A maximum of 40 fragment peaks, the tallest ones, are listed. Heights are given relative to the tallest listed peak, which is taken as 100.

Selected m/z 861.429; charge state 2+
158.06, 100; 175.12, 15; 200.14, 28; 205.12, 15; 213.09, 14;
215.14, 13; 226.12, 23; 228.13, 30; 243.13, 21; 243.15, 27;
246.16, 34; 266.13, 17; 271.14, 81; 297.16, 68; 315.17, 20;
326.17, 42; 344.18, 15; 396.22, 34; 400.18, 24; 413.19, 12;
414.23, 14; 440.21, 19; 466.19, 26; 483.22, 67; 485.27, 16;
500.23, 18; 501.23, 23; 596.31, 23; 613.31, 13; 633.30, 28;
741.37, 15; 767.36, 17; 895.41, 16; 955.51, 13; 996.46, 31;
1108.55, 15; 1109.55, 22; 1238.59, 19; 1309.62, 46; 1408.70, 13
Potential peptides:
  (ac)-ALSVAELTQQMFDAR [99%]
Molecular formula: C74H120N20O25S
Calculated mass: 1720.8454 Da
Intensity explained: 27%
Bond coverage: 9 of 14
Protein: Tubulin beta-1 chain (TUBB1, Q9H4B7)
Location: 283-297
Residues the ladder does not order: A1-S3, Q10-D13
Labelled peaks: 175.12 is y1 | 246.16 is y2 | 767.36 is y6 | 895.41 is y7 | 996.46 is y8 | 1109.55 is y9 | 1238.59 is y10 | 1309.62 is y11 | 1408.70 is y12 | 613.31 is b6 | 955.51 is b9 | 326.17 is ELT-H2O internal | 344.18 is ELT internal

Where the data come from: Biological source: Homo sapiens. The sample: clinical group: histologically normal; time: adult; material: monocytes; extract: basic reversed-phase peptide fractionation; method: basic reversed-phase fractionation, LTQ Orbitrap Elite; fraction: 04. The peptides result from digestion with trypsin. The method of fragmentation was HCD.